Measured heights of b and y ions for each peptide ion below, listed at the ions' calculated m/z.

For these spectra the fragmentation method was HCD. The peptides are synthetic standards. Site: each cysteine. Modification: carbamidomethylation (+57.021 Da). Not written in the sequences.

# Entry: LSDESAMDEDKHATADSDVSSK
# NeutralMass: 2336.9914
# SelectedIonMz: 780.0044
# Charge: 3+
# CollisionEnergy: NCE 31
147.113 20.00% = y1 / 201.123 32.01% = b2 / 234.145 27.00% = y2 / 316.150 26.00% = b3 / 321.177 43.99% = y3 / 420.245 39.99% = y4 / 535.272 14.00% = y5 / 559.260 26.00% = y11++ / 622.304 35.01% = y6 / 623.307 28.00% = y12++
737.331 15.00% = y7 / 745.342 24.00% = y14++ / 802.855 46.00% = y15++ / 808.368 15.00% = y8 / 868.376 50.98% = y16++ / 903.894 60.01% = y17++ / 909.416 48.00% = y9 / 947.410 100.00% = y18++ / 959.884 9.00% = b18++ / 980.453 42.99% = y10
1011.931 29.00% = y19++ / 1069.445 54.98% = y20++ / 1112.961 70.02% = y21++ / 1117.512 41.99% = y11 / 1245.607 13.00% = y12

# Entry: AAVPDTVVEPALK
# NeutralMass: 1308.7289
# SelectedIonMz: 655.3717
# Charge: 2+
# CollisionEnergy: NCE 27
143.081 7.00% = b2 / 147.113 1.00% = y1 / 242.150 11.00% = b3 / 428.287 9.00% = y4 / 534.800 100.00% = y10++ / 557.329 4.00% = y5 / 584.335 11.00% = y11++ / 656.398 10.00% = y6 / 755.466 3.00% = y7 / 856.514 6.00% = y8
971.541 4.00% = y9 / 1068.594 25.00% = y10

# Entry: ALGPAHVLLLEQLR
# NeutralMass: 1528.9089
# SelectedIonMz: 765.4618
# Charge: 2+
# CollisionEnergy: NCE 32
175.119 10.00% = y1 / 185.128 5.00% = b2 / 242.150 4.00% = b3 / 288.203 2.00% = y2 / 339.203 2.00% = b4 / 410.240 4.00% = b5 / 416.262 12.00% = y3 / 545.304 12.00% = y4 / 547.299 22.00% = b6 / 560.846 29.00% = y9++
596.364 3.00% = y10++ / 644.890 18.99% = y11++ / 646.367 18.01% = b7 / 658.388 24.00% = y5 / 673.401 56.98% = y12++ / 729.943 10.00% = y13++ / 759.451 8.00% = b8 / 771.472 35.01% = y6 / 872.535 8.00% = b9 / 884.556 100.00% = y7
983.625 74.02% = y8 / 985.619 4.00% = b10 / 1114.662 4.00% = b11 / 1120.684 37.01% = y9 / 1191.721 14.00% = y10 / 1242.720 2.00% = b12 / 1288.774 6.00% = y11 / 1345.795 13.00% = y12

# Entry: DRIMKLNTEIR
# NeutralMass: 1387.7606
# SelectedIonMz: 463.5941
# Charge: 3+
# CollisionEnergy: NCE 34
175.119 68.02% = y1 / 259.650 2.00% = y4++ / 272.135 22.00% = b2 / 288.203 89.01% = y2 / 322.681 2.00% = b5++ / 379.223 43.99% = b6++ / 385.219 23.00% = b3 / 417.246 37.99% = y3 / 436.245 10.00% = b7++ / 437.261 8.00% = y7++
486.768 3.00% = b8++ / 502.781 4.00% = y8++ / 516.260 68.99% = b4 / 518.293 79.98% = y4 / 551.290 5.00% = b9++ / 559.324 3.00% = y9++ / 607.832 2.00% = b10++ / 632.336 100.00% = y5 / 644.355 73.00% = b5 / 745.420 23.00% = y6
757.439 8.00% = b6 / 873.515 3.00% = y7

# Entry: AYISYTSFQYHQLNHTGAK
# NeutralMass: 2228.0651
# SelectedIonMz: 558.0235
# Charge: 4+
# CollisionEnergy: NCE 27
147.113 5.00% = y1 / 235.108 56.98% = b2 / 275.171 5.00% = y3 / 348.192 7.00% = b3 / 376.219 5.00% = y4 / 435.224 6.00% = b4 / 503.265 6.00% = y9++ / 510.920 4.00% = y13+++ / 513.278 2.00% = y5 / 544.602 8.00% = y14+++
584.797 11.00% = y10++ / 598.957 6.00% = y15+++ / 627.321 4.00% = y6 / 627.967 4.00% = y16+++ / 648.826 11.00% = y11++ / 722.360 22.00% = y12++ / 740.405 7.00% = y7 / 765.876 58.01% = y13++ / 816.400 100.00% = y14++ / 868.464 4.00% = y8
897.932 37.01% = y15++ / 933.435 7.00% = b8 / 941.448 50.98% = y16++ / 1005.522 6.00% = y9 / 1168.586 4.00% = y10

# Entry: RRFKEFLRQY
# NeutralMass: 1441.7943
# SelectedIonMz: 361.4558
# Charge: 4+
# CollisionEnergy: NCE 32
157.108 44.31% = b2++ / 182.081 36.35% = y1 / 230.643 5.68% = b3++ / 239.810 10.23% = b5+++ / 288.833 6.82% = b6+++ / 294.690 51.12% = b4++ / 313.210 4.54% = b2 / 359.211 54.54% = b5++ / 378.561 100.00% = b8+++ / 421.247 22.73% = b9+++
432.746 27.27% = b6++ / 460.278 18.18% = b3 / 466.241 60.21% = y3 / 489.288 32.96% = b7++ / 567.338 6.82% = b8++ / 579.325 26.15% = y4 / 717.415 4.54% = b5 / 726.393 5.68% = y5

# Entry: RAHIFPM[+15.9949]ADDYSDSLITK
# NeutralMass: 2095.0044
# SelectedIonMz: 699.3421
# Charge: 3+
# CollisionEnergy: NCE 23
147.113 3.00% = y1 / 239.648 2.00% = b4++ / 248.160 6.00% = y2 / 313.182 6.00% = b5++ / 361.245 3.00% = y3 / 361.708 3.00% = b6++ / 365.204 4.00% = b3 / 435.226 21.00% = b7++ / 470.745 11.00% = b8++ / 478.288 16.00% = b4
528.258 15.00% = b9++ / 561.361 3.00% = y5 / 585.772 17.00% = b10++ / 625.357 70.02% = b5 / 667.303 10.00% = b11++ / 676.388 5.00% = y6 / 687.808 1.00% = y12++ / 710.819 4.00% = b12++ / 736.335 100.00% = y13++ / 763.420 14.00% = y7
768.333 3.00% = b13++ / 809.869 16.00% = y14++ / 811.849 2.00% = b14++ / 868.391 4.00% = b15++ / 924.933 3.00% = b16++ / 926.483 10.00% = y8 / 975.457 3.00% = b17++ / 1041.510 8.00% = y9 / 1156.537 8.00% = y10 / 1170.536 2.00% = b10
1227.574 8.00% = y11 / 1374.609 2.00% = y12 / 1471.662 3.00% = y13